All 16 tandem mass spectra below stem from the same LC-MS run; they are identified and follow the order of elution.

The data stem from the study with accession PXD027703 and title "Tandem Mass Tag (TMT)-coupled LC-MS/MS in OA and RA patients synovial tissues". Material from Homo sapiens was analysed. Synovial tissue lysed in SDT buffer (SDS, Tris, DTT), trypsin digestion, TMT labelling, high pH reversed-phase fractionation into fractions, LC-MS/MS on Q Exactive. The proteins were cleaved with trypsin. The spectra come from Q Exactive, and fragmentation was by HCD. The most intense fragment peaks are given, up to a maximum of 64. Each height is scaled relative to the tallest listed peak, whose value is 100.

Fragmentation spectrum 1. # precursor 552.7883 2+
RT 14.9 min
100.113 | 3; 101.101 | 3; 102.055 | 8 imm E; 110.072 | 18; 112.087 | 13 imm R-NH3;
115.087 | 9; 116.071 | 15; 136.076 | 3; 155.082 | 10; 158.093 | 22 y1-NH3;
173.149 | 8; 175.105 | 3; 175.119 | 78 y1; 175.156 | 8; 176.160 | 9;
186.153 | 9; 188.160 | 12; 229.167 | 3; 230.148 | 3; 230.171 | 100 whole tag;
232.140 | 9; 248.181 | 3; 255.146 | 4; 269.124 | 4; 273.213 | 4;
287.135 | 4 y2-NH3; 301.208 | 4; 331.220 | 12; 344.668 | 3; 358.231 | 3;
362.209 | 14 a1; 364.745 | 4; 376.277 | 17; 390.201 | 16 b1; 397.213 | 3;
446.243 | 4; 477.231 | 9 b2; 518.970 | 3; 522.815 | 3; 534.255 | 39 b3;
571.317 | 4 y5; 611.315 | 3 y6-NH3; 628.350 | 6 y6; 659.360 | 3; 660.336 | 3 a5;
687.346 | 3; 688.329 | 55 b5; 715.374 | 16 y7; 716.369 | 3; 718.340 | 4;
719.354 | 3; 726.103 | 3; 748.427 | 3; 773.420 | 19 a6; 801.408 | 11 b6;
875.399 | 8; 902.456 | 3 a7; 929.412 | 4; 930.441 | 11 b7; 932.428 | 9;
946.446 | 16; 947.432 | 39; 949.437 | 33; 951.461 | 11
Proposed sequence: [+229.1629]-C[+57.0215]SGPGLER - near certain

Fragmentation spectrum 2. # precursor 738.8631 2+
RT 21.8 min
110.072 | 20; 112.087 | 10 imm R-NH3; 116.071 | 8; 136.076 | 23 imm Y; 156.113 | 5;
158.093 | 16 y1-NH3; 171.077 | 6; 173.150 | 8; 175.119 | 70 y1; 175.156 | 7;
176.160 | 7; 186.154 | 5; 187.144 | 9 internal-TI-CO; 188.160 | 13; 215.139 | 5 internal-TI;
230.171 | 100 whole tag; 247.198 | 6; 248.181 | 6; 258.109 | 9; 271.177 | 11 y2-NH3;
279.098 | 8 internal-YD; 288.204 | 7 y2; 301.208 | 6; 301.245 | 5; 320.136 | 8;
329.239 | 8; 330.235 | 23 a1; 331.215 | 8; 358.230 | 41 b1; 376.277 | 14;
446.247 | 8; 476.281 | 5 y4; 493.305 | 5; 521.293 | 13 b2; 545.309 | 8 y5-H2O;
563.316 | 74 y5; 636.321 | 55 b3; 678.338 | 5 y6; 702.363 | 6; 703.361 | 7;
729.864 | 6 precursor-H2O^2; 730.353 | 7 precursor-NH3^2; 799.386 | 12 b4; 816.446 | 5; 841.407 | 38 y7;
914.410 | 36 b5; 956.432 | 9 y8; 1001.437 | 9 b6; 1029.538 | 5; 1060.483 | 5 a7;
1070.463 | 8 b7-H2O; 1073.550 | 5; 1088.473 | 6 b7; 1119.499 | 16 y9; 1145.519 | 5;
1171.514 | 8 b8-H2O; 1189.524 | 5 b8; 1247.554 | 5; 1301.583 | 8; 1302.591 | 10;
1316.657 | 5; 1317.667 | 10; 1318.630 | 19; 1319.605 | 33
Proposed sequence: [+229.1629]-QYDYDSSTIR - near certain

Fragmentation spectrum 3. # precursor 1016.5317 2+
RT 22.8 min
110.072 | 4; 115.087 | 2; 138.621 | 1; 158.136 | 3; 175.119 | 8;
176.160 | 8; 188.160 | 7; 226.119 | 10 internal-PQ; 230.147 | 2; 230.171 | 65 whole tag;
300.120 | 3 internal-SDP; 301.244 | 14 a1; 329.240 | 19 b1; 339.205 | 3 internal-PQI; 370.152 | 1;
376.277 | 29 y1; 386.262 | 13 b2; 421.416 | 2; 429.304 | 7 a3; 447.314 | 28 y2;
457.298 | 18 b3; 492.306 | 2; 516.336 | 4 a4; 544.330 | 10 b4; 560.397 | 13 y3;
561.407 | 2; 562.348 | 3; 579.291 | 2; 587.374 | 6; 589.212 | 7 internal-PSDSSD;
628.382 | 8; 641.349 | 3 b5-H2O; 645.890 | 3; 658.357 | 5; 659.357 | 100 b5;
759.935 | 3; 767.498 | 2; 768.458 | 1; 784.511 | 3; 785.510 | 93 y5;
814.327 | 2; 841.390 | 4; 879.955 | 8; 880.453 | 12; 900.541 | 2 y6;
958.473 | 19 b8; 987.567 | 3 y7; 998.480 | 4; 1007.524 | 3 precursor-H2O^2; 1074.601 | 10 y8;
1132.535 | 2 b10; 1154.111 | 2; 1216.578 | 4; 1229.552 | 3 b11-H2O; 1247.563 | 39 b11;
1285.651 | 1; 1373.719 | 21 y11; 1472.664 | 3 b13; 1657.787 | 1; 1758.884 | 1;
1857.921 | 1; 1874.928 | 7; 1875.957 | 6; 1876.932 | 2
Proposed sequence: [+229.1629]-VGASDPSDSSDPQIAK[+229.1629] - near certain

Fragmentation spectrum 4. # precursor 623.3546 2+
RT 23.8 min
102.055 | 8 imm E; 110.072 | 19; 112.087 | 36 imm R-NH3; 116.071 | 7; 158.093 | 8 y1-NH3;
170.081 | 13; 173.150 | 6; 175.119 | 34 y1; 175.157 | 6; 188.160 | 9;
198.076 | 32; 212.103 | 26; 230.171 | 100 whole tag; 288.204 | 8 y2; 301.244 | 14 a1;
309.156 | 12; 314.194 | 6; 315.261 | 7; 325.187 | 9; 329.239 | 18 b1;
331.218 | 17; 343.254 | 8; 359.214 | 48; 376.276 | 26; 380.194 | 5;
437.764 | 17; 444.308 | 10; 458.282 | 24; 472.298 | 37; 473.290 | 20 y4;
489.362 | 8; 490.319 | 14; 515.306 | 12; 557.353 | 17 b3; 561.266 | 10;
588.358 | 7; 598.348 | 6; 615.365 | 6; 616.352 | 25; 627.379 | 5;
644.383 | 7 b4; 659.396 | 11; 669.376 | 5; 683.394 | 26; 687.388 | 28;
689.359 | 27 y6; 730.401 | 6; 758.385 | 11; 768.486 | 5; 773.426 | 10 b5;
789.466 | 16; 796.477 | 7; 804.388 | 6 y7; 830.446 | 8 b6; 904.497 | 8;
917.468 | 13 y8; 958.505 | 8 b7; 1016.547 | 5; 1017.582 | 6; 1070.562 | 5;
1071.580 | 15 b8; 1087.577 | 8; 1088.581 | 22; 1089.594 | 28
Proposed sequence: [+229.1629]-VLDSEGQLR - near certain
Likely co-fragmented peptide: [+229.1629]-LDGNEIK[+229.1629], 2+, precursor 623.88. Ions: y1 376.276, b2 458.282, y2 489.362, b3 515.306, b5 758.385, y5 789.466, y6 904.497

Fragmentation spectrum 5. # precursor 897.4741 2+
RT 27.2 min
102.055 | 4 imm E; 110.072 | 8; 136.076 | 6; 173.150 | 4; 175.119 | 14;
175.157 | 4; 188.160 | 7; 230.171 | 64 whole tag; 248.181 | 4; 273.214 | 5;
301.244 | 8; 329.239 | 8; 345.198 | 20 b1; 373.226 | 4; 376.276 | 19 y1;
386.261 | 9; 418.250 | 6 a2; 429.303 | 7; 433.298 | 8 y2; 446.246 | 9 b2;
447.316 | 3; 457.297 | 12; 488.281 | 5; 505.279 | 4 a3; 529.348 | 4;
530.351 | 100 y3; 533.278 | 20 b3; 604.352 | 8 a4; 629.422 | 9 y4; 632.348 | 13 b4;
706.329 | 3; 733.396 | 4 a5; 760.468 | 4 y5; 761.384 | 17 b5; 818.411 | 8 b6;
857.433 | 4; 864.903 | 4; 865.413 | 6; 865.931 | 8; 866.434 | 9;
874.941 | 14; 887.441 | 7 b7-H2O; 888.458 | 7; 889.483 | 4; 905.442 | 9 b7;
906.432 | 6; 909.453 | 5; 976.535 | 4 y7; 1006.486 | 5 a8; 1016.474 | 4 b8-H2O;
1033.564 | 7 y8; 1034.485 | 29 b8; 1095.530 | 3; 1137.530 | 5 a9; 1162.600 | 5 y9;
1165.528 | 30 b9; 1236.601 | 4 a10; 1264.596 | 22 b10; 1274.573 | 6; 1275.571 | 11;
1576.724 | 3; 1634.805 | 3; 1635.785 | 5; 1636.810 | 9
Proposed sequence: [+229.1629]-DTSVEGSEMVPGK[+229.1629] - near certain

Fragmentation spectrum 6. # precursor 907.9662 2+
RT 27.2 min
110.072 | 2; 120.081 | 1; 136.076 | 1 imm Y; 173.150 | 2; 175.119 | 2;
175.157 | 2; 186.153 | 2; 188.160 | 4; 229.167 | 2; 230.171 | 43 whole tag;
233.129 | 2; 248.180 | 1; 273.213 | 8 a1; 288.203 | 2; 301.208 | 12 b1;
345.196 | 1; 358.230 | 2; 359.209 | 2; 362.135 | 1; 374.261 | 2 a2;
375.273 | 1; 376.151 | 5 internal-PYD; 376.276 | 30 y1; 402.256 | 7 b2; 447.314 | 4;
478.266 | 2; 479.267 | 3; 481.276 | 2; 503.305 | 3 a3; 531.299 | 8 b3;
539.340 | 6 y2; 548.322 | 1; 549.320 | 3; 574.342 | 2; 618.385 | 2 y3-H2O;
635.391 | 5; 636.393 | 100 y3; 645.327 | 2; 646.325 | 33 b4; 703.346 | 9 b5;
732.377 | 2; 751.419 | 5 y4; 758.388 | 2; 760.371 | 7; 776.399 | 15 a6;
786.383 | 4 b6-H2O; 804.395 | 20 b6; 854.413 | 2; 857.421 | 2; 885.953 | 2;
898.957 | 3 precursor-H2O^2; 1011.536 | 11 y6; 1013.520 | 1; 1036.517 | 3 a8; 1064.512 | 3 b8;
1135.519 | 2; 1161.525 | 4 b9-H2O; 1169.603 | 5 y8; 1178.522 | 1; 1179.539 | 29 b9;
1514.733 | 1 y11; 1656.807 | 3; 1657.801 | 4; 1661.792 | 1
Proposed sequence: [+229.1629]-ATEDGTPYDPYK[+229.1629] - near certain

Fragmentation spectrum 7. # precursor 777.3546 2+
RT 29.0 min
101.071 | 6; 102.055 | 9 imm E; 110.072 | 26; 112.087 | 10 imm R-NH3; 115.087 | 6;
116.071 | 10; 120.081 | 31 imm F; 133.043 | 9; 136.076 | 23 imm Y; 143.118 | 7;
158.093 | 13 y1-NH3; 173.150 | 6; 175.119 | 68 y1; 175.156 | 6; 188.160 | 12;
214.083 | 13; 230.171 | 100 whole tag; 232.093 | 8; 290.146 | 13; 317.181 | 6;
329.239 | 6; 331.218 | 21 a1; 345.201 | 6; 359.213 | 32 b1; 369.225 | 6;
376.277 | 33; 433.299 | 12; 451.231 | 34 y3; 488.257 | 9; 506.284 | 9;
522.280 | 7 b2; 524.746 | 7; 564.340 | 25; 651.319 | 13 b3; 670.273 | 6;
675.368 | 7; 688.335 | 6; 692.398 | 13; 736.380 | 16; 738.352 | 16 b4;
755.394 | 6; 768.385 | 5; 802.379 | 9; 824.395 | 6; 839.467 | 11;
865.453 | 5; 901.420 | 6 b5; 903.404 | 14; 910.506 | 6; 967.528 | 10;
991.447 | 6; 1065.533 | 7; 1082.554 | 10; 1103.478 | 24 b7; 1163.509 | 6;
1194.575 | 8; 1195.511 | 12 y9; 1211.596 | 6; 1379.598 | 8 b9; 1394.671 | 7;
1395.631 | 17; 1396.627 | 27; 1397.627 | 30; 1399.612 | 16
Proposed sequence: [+229.1629]-EYESYSDFER - near certain
Likely co-fragmented peptide: [+229.1629]-EEAENTLQSFR, 2+, precursor 776.90. Ions: b2 488.257, b4 688.335, b5 802.379, y7 865.453, y9 1065.533, y10 1194.575

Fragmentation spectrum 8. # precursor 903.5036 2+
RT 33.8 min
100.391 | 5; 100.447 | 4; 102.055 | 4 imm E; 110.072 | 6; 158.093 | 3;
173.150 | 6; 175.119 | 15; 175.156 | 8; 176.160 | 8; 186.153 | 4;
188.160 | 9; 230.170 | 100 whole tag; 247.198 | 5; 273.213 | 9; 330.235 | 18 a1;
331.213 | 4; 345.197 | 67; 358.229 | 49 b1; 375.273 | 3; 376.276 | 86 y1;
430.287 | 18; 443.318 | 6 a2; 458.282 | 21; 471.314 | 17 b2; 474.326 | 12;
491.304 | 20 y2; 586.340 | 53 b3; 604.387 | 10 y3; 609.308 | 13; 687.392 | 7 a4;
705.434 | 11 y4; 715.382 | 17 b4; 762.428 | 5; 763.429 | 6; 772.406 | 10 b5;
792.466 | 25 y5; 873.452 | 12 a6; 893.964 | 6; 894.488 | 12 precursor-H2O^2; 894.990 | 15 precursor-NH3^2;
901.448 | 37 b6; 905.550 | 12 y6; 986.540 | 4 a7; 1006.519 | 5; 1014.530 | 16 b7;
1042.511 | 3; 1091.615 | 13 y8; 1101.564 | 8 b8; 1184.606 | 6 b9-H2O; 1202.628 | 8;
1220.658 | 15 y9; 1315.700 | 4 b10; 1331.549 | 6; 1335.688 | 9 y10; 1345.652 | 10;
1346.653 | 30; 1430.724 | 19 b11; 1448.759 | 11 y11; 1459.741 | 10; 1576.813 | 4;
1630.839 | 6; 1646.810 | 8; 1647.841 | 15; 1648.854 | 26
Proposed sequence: [+229.1629]-QLDEGEISTIDK[+229.1629] - near certain

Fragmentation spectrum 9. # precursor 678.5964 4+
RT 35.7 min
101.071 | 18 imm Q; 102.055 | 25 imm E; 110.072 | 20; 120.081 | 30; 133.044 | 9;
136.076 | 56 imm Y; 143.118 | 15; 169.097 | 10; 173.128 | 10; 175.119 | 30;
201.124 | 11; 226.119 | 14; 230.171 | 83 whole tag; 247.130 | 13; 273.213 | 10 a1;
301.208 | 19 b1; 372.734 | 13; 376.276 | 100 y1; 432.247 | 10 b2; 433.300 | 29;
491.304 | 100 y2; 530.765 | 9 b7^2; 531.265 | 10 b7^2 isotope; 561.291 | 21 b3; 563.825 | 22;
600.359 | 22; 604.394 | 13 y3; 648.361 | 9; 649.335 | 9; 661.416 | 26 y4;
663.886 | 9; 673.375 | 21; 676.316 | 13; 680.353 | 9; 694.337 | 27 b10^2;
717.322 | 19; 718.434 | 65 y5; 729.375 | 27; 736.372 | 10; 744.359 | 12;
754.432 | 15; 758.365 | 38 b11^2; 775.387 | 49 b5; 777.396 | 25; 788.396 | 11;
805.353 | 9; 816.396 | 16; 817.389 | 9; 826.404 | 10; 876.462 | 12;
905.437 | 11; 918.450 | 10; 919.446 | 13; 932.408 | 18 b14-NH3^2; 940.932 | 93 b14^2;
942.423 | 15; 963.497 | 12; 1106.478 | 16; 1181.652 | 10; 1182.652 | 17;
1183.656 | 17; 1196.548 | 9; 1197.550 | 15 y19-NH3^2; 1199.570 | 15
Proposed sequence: [+229.1629]-AMEVDERPTEQYSDIGGLDK[+229.1629] - near certain

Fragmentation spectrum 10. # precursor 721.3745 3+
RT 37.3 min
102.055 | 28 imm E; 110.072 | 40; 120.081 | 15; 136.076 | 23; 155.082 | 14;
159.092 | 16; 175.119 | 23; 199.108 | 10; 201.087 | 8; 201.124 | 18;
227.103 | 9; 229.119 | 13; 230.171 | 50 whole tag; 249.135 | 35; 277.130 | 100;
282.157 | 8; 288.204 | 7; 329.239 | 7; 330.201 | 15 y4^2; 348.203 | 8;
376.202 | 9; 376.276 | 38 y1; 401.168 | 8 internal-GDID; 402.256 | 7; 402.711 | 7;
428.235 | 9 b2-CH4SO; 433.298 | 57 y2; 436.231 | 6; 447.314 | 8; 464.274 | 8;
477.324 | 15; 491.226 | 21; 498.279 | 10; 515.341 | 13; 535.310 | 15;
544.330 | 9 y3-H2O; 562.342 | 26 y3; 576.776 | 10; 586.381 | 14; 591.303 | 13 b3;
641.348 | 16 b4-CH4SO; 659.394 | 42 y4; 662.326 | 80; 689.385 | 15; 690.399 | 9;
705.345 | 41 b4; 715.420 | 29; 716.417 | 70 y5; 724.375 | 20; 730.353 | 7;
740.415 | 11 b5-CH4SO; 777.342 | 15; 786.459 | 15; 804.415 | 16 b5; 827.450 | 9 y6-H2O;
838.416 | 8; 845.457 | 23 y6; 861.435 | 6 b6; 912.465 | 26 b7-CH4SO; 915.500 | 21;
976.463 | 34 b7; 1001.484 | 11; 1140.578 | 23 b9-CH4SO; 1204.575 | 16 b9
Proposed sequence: [+229.1629]-M[+15.9949]DVNVGDIDIEGPEGK[+229.1629] - near certain

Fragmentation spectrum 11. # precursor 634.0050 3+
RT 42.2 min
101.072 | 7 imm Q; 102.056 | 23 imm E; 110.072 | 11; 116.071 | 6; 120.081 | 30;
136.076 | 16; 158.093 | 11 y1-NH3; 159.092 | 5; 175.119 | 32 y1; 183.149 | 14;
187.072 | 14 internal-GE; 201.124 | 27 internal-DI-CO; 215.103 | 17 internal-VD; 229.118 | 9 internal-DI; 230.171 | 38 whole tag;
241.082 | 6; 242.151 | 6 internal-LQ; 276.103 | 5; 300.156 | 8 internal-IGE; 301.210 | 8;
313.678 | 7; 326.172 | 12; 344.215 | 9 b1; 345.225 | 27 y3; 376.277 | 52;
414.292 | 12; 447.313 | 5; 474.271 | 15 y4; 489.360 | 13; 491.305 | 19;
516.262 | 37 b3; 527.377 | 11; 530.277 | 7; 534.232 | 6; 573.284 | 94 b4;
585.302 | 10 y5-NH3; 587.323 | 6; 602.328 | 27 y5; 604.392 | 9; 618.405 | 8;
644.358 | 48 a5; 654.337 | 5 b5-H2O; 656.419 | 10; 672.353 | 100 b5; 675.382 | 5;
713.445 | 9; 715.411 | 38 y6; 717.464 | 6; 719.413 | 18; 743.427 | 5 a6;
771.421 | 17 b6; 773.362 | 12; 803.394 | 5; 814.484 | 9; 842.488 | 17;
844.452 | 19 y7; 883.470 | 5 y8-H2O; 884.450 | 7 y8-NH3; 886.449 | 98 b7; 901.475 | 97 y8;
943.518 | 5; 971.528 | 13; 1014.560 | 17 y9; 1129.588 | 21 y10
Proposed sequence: [+229.1629]-NGDGVVDIGELQEGLR - near certain

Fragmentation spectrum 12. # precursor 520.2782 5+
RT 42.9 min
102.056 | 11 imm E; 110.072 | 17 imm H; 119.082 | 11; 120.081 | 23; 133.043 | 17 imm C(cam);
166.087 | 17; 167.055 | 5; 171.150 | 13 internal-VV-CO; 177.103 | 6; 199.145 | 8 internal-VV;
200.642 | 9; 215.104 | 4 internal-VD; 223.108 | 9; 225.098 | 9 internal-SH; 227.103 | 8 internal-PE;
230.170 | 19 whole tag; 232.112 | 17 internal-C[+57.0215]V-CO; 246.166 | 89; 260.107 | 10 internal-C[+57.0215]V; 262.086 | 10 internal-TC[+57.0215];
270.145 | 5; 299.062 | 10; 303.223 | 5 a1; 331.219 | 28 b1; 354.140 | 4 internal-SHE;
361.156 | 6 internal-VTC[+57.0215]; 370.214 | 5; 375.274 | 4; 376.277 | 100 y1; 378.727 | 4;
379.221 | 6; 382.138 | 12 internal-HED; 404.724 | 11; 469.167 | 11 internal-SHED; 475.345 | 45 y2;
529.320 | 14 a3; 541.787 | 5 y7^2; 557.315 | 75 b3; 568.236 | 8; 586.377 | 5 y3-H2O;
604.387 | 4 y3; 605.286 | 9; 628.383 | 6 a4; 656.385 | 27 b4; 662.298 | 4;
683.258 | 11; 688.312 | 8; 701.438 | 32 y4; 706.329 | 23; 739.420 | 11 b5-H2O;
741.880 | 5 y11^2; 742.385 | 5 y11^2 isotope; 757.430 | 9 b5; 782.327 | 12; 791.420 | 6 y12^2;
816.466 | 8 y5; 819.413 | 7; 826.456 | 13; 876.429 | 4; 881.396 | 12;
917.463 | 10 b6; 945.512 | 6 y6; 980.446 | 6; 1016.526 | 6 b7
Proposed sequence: [+229.1629]-TPEVTC[+57.0215]VVVDVSHEDPEVK[+229.1629] - near certain

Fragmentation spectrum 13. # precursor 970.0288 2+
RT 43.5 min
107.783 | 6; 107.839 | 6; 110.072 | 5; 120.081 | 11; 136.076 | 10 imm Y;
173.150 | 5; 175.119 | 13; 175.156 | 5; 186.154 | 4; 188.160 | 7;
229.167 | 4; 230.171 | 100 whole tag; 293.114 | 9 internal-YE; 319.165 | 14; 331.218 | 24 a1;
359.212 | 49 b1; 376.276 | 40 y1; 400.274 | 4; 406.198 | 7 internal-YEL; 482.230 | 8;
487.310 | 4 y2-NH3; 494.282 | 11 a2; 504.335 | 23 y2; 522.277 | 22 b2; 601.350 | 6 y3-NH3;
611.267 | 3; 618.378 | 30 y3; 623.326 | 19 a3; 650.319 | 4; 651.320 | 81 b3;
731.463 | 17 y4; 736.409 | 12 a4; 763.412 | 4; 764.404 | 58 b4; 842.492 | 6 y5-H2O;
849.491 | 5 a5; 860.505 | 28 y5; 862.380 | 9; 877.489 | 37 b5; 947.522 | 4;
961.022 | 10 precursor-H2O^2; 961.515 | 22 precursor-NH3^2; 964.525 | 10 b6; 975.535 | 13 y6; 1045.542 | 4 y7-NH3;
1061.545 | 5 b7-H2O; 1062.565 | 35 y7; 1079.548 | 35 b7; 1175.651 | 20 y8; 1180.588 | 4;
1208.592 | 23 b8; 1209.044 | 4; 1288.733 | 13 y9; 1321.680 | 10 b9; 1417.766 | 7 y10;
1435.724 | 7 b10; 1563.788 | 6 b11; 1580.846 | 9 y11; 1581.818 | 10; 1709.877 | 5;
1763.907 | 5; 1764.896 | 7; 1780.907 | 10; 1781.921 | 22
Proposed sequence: [+229.1629]-EYELLSDELNQK[+229.1629] - near certain

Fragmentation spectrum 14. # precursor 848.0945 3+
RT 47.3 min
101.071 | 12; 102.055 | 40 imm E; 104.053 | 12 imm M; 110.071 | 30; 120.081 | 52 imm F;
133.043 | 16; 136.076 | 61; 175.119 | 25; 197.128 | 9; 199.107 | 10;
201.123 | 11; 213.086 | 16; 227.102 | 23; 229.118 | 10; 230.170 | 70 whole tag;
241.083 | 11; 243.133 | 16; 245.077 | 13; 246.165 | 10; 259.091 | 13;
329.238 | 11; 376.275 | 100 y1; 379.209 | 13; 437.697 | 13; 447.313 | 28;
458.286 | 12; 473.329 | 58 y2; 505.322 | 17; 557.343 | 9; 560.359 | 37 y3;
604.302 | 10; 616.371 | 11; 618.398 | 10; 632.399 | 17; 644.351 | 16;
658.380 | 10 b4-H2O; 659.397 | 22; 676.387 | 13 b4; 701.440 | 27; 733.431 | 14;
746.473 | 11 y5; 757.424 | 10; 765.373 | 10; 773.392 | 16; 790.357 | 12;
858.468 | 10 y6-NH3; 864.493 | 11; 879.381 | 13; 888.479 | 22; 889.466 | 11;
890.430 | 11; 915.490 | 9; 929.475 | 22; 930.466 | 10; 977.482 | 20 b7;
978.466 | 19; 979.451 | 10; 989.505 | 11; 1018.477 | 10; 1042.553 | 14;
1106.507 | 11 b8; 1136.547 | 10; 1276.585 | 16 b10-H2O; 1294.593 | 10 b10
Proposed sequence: [+229.1629]-FGLEGDEESTMLEESVSPK[+229.1629] - very likely

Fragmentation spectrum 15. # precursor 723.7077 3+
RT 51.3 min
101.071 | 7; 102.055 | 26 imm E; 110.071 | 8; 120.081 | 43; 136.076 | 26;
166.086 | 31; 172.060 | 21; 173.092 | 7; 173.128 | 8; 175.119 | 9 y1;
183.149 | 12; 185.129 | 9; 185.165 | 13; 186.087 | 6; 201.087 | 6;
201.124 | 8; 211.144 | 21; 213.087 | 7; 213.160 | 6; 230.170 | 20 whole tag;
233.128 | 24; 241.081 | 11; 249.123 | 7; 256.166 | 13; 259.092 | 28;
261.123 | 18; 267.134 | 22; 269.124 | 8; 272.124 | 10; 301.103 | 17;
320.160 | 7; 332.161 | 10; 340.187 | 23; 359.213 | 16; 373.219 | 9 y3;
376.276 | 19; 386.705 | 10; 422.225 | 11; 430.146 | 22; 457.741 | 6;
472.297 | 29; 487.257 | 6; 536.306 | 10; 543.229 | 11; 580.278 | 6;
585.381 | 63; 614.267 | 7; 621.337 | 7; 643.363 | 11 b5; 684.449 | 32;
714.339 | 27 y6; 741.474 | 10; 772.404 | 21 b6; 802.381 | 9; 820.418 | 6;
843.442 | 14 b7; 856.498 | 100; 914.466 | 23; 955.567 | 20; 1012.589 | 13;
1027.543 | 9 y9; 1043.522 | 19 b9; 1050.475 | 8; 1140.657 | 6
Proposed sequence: [+229.1629]-GGLGEEAAEVLSIPEDTPR - very likely

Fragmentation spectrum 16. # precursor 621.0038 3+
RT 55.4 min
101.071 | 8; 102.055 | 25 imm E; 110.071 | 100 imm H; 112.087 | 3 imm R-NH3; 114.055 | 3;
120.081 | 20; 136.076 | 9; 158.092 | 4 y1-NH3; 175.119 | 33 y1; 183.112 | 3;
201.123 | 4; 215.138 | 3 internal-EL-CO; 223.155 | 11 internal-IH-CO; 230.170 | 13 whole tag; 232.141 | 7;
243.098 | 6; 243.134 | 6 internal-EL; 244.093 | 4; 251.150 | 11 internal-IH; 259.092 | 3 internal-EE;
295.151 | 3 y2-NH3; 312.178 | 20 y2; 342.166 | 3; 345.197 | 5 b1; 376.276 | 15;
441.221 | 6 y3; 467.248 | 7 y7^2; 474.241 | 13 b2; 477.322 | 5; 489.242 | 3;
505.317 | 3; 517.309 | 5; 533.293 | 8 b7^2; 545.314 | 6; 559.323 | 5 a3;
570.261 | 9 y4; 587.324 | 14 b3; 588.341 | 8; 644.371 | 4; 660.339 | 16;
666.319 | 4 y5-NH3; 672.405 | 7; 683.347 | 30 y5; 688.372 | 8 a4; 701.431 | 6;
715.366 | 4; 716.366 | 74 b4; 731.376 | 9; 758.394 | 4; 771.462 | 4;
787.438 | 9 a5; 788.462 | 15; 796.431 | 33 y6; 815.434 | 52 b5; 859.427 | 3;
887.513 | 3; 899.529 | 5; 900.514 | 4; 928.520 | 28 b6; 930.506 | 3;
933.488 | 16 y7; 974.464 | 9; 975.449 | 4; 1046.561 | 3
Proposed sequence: [+229.1629]-DELEVIHLIEEHR - near certain